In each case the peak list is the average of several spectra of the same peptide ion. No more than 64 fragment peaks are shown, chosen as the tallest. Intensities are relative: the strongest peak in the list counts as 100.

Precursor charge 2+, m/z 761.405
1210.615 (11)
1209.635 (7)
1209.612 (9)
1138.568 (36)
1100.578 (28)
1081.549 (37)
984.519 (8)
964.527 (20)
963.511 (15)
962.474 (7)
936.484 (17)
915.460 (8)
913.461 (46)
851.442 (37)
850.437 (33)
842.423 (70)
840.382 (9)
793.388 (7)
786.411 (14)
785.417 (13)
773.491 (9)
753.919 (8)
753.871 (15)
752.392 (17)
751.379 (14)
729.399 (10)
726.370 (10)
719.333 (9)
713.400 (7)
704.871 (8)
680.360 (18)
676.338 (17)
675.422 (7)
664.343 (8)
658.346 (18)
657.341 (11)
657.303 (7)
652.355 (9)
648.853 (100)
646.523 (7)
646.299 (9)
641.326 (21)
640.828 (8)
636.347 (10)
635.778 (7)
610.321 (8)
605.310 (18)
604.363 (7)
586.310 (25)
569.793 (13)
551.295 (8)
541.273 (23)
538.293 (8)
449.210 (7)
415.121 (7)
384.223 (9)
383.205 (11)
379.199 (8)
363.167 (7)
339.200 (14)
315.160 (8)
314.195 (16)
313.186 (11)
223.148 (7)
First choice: AVAAAGPAAGGAAPAAEAK [very strong, 99%]
Elemental formula: C65H108N20O22; Calculated mass: 1520.7947 Da; Order not fixed by the main ion series: A1-V2, G11-A12, P14-K19
Peak assignments:
842.423	y10
913.461	y11
1081.549	y13
1138.568	y14
586.310	y6
541.273	y13++
605.310	y15++
680.360	b9
676.338	y17++
936.484	b13
752.392	precursor-H2O++
569.793	y14++
785.417	y9
313.186	b4
1210.615	y15 isotope
657.341	y7
384.223	b5
1209.612	y15
984.519	y12
538.293	b7
640.828	y16++

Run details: The origin of the sample is Zea mays. Fragmented by CID.